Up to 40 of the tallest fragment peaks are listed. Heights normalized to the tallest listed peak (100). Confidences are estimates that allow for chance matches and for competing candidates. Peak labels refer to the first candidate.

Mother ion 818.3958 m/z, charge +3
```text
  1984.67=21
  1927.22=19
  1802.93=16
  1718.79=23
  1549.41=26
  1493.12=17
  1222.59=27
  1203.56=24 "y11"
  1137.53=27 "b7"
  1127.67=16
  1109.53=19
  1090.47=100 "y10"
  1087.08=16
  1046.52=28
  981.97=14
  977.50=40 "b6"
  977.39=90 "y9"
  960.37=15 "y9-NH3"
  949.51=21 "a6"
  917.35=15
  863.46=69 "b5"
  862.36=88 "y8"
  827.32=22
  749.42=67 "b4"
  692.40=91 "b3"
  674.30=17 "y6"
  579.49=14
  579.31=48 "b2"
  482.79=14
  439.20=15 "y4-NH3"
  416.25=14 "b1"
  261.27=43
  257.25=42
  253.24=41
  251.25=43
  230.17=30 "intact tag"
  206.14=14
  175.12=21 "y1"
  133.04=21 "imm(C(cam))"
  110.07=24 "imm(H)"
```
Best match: [TMT6plex]-WYLGNNC[Carbamidomethyl]LLLN[Deamidated]GMSMHSGR (99%)
Theoretical neutral mass: 2452.1653 Da
Precursor mass error: +0.1 ppm
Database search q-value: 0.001

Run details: The biological material was derived from Mytilus galloprovincialis. Experimental condition: run type: fraction series; material: gills; mixed conditions: control, solvent control (acetone) and TDCPP 10 µg/L at 7 and 28 days; extract: high pH reversed-phase peptide fraction; fraction: fraction 8. Proteolysis: trypsin. Which instrument? LTQ Orbitrap Elite.